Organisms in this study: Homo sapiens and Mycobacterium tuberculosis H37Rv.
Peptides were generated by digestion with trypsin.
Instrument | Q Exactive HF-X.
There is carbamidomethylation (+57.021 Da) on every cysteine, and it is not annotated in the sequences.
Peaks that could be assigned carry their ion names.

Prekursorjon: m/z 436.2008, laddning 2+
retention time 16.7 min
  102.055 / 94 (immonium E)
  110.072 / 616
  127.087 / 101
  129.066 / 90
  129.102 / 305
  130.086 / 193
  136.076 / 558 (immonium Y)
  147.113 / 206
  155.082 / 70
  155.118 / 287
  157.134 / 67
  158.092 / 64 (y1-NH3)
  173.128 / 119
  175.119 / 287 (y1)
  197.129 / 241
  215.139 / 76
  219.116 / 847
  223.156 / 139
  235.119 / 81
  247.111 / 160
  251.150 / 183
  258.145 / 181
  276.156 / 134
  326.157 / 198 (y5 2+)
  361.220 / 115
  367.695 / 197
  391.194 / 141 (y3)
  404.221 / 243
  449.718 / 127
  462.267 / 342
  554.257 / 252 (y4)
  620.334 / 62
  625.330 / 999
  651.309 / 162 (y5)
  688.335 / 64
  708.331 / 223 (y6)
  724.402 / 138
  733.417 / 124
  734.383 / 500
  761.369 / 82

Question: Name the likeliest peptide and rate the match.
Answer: YGPYSER
Assignment confidence: firm
Not ruled out: none

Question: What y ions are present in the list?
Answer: y1, y3, y4, y5 and y6.

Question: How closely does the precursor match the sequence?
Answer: The error is -0.2 ppm relative to the theoretical m/z of 436.2009.

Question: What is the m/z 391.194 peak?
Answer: Assignment for m/z 391.194: y3, i.e. the last 3 residues (SER), charge 1+.

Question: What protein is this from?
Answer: DNA ADP-ribosyl glycohydrolase (darG, O53605, Mycobacterium tuberculosis), residues 222 to 228.